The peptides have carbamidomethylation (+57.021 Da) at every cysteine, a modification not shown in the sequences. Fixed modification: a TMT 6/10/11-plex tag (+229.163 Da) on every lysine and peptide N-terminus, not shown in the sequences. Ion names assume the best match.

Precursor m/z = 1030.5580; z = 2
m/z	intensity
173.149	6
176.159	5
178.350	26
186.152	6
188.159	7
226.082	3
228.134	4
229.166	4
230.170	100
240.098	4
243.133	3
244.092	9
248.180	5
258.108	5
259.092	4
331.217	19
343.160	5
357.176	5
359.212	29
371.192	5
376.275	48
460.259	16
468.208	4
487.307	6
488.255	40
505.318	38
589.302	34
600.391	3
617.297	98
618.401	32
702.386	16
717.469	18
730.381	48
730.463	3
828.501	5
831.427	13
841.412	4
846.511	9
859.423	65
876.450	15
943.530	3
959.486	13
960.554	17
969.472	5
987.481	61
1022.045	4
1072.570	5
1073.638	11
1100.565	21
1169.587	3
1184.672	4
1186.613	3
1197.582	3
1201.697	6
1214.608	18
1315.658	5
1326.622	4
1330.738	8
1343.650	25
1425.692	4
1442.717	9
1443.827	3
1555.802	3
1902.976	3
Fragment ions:
376.275 → y1
505.318 → y2
618.401 → y3
717.469 → y4
846.511 → y5
960.554 → y6
1073.638 → y7
1201.697 → y8
1330.738 → y9
1443.827 → y10
359.212 → b1
488.255 → b2
617.297 → b3
730.381 → b4
859.423 → b5
987.481 → b6
1100.565 → b7
1214.608 → b8
1343.650 → b9
1442.717 → b10
1555.802 → b11
487.307 → y2-18
600.391 → y3-18
828.501 → y5-18
943.530 → y6-17
1184.672 → y8-17
841.412 → b5-18
969.472 → b6-18
1197.582 → b8-17
1326.622 → b9-17
1425.692 → b10-17
331.217 → a1
460.259 → a2
589.302 → a3
702.386 → a4
831.427 → a5
959.486 → a6
1072.570 → a7
1186.613 → a8
1315.658 → a9
1022.045 → precursor-17^2
226.082 → NE-18 internal
228.134 → LN internal
240.098 → EQ-18 internal
243.133 → EI internal
244.092 → NE internal
258.108 → EQ internal
259.092 → EE internal
343.160 → NEV internal
357.176 → LNE internal
371.192 → IEQ internal
230.170 → intact tag
Likeliest peptide: EEEIEQLNEVIEK - secure
Chemical formula: C84[13C]8H152N18[15N]2O32
Monoisotopic mass: 2059.1091 Da
Error: -3.7 ppm
Bond coverage: 12 of 12
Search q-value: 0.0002
Protein match: A-kinase anchor protein 9 (AKAP9, Q99996)
Location: 2346-2358
Neutral mass: 2059.101 Da
Order not fixed by the main ion series: none

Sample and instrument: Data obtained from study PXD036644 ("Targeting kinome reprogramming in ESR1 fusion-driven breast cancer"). The study covers Homo sapiens and Mus musculus. Sample conditions: material: patient-derived xenograft tumor; clinical group: ER-positive breast cancer; fraction: 05. The digesting enzyme was trypsin. Mass spectrometer: LTQ Orbitrap. Fragmentation method: HCD.